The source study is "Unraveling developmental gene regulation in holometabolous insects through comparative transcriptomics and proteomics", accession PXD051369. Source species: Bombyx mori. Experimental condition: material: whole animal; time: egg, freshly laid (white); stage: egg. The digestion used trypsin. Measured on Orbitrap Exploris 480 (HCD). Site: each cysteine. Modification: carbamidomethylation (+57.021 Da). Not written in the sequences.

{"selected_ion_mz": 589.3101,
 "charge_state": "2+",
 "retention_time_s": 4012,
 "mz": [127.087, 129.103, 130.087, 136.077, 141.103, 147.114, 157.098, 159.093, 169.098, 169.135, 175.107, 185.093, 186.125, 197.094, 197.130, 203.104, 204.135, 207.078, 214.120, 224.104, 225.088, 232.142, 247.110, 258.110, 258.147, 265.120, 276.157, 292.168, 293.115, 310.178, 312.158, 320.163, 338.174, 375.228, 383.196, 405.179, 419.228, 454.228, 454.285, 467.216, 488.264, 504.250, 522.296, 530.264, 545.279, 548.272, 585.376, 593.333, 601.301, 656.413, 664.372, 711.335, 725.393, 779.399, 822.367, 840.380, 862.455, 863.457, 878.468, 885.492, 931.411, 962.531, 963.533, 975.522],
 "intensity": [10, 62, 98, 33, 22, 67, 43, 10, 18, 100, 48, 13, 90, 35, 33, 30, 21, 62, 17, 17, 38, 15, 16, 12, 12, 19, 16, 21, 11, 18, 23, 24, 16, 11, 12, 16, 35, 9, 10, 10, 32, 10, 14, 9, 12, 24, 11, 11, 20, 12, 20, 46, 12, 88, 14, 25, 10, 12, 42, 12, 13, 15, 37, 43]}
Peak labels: 147.11: y(1)+ +K; 276.16: y(2)+ +E; 375.23: y(3)+ +V; 522.30: y(4)+ +F; 593.33: y(5)+ +A; 664.37: y(6)+ +A; 779.40: y(7)+ +D; 878.47: y(8)+ +V; 975.52: y(9)+ +P; 488.26: y(9)++; 203.10: b(2)+ +TT; 129.10: y(1)-H2O+; 130.09: y(1)-NH3+; 258.15: y(2)-H2O+; 185.09: b(2)-H2O+; 175.11: a(2)+; 258.11: DAA internal; 312.16: PVD internal; 383.20: PVDA internal; 405.18: DAAF internal; 601.30: PVDAAF internal
Candidates, best first:
- TTPVDAAFVEK (confidence 0.99)
Mass error: +2.5 ppm; Cleavages seen: 9 of 10; Neutral mass: 1176.606 Da